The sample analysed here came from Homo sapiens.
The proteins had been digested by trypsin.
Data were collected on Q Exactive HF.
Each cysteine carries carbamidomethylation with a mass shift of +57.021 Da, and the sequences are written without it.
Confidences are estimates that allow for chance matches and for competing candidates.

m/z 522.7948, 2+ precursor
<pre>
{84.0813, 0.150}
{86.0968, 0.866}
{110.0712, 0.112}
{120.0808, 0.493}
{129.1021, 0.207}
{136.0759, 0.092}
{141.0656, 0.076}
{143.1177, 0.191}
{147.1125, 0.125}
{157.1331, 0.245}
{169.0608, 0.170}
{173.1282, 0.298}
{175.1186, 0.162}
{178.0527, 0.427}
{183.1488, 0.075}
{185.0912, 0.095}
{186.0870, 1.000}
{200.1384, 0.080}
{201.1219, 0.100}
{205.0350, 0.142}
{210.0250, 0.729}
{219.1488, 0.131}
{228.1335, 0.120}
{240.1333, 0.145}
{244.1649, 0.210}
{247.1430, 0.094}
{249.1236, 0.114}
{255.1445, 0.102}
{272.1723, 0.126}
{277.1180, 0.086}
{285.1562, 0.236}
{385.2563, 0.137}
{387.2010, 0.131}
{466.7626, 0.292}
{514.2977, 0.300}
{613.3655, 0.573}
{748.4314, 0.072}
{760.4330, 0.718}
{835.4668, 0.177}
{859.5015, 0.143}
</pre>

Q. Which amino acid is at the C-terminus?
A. It is arginine (R).

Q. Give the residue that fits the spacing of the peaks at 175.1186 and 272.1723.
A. That is a gap of 97.0537, so it matches proline (P) (residue mass 97.0528).

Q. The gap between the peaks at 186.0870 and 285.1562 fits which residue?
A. The separation is 99.0692, consistent with valine (V) at residue mass 99.0684.

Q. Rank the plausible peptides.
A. ANVFVQ[Deamidated]LPR [firm, 99%]

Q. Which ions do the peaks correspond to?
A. 175.1186 [y1+ +R]; 272.1723 [y2+ +P]; 385.2563 [y3+ +L]; 514.2977 [y4+ +Q[Deamidated]]; 613.3655 [y5+ +V]; 760.4330 [y6+ +F]; 859.5015 [y7+ +V]; 186.0870 [b2+ +AN]; 285.1562 [b3+ +V]; 255.1445 [y2-NH3+]; 169.0608 [b2-NH3+]; 219.1488 [VF-CO internal]; 247.1430 [VF internal]; 86.0968 [imm. L/I]; 120.0808 [imm. F]